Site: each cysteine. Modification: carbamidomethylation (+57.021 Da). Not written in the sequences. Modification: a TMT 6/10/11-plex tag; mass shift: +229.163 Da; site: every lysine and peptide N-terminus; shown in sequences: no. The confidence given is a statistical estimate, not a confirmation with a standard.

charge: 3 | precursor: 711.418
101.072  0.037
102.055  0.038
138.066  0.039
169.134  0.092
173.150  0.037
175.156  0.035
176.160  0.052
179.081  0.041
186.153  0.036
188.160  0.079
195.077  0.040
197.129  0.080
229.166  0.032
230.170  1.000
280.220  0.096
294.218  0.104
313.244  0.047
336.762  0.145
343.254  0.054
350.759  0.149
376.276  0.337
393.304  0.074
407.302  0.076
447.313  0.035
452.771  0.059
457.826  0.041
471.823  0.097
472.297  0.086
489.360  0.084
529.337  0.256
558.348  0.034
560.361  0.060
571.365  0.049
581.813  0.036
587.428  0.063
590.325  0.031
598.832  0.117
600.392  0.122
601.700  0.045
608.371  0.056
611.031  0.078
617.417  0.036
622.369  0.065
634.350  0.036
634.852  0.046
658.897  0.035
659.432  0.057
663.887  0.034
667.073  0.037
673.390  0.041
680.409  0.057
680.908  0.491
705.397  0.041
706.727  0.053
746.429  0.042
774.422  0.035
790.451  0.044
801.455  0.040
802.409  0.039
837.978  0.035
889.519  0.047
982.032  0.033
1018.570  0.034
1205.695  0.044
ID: KIIEN(+0.98)GETEKPVS
Estimated confidence: confident
Molecular formula: C86[13C]12H165N18[15N]3O30
Theoretical neutral mass: 2131.2345 Da
Intensity explained: 37%
Backbone bonds with an ion: 8 of 12
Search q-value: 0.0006
Protein match: Oligoribonuclease, mitochondrial (Rexo2, Q9D8S4)
Residues: 225-237
Taxon: Mus musculus
Identified fragments: 102.055 (imm E), 230.170 (whole tag), 294.218 (b1++), 350.759 (b2++), 407.302 (b3++), 471.823 (b4++), 529.337 (b5++), 587.428 (b1), 622.369 (b7++), 659.432 (y4), 663.887 (b8-H2O++), 889.519 (y6), 1018.570 (y7)

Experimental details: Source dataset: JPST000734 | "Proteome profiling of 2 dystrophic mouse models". The sample analysed here came from Mus musculus. The protease used was trypsin. Mass spectrometer Q Exactive, fragmentation HCD.